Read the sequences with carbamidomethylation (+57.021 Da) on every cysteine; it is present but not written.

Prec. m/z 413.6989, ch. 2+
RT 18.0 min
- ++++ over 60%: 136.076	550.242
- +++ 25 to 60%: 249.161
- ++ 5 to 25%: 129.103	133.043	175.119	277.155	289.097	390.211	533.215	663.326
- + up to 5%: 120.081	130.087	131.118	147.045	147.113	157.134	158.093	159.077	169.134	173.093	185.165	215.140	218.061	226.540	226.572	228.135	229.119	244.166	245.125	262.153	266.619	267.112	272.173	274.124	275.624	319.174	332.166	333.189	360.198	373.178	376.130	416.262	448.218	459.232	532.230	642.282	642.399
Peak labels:
y1 +R	175.12
y2 +S	262.15
y3 +A	333.19
y4 +G	390.21
y5 +C	550.24
y5^2+	275.62
y6 +L	663.33
y6^2+	332.17
b2 +YL	277.16
y1-17	158.09
y2-17	245.13
y5-18	532.23
y5-17	533.22
y5-18^2+	266.62
y5-17^2+	267.11
a2	249.16
int(AS)	159.08
int(CG)	218.06
int(LC)	274.12
int(CGA)	289.10
int(CGAS)	376.13
immonium C(cam)	133.04
immonium Y	136.08
Proposed peptide: YLCGASR, firm, 99%
Monoisotopic mass: 825.3803 Da | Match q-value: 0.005 | Protein's organism: Fervidobacterium pennivorans | Precursor neutral mass: 825.383 Da

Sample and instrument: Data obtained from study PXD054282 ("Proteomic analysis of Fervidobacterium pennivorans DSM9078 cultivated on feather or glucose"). The sample analysed here came from Fervidobacterium pennivorans DSM 9078. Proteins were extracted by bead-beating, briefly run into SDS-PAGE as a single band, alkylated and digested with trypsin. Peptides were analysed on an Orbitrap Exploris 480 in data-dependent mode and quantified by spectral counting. Proteolytic enzyme: trypsin. MS instrument: Orbitrap Exploris 480.